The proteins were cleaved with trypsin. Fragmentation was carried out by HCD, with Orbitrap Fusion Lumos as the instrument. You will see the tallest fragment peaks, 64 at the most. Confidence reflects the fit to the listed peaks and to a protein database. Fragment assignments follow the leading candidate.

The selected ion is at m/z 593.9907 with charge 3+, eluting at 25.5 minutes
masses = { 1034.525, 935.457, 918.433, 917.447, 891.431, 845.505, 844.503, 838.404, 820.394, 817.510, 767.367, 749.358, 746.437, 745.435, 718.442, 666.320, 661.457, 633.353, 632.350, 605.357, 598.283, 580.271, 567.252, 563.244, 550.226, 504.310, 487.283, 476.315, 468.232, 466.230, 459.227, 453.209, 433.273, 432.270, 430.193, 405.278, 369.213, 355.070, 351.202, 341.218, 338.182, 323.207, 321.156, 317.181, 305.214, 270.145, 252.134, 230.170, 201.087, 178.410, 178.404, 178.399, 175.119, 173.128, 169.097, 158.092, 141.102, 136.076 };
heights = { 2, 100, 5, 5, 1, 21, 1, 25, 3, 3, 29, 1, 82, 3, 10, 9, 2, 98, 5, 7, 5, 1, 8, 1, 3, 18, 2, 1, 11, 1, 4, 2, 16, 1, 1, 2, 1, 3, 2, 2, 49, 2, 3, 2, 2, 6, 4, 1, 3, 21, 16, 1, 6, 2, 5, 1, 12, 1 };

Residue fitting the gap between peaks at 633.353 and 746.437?
The spacing of 113.084 matches leucine or isoleucine (L/I), whose residue mass is 113.084.

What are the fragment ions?
mz,ion
175.119,y1
338.182,y2
453.209,y3
567.252,y4
666.320,y5
767.367,y6
838.404,y7
935.457,y8
468.232,y8^2
1034.525,y9
433.273,b1
504.310,b2
633.353,b3
746.437,b4
845.505,b5
158.092,y1-NH3
321.156,y2-NH3
550.226,y4-NH3
749.358,y6-H2O
820.394,y7-H2O
917.447,y8-H2O
918.433,y8-NH3
459.227,y8-H2O^2
487.283,b2-NH3
405.278,a1
476.315,a2
605.357,a3
718.442,a4
817.510,a5
141.102,internal PA-CO
169.097,internal PA
201.087,internal AE
252.134,internal PAT-H2O
270.145,internal PAT
369.213,internal VPAT
430.193,internal TVND
598.283,internal PATVND
136.076,immonium Y
305.214,intact tag

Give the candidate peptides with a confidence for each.
(tmtpro)-QAELVPATVNDYR
Posterior probability: 99%
Other contenders: -

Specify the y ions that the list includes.
y1, y2, y3, y4, y5, y6, y7, y8 and y9.

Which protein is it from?
Small subunit processome component 20 homolog (UTP20, O75691), residues 681 to 693.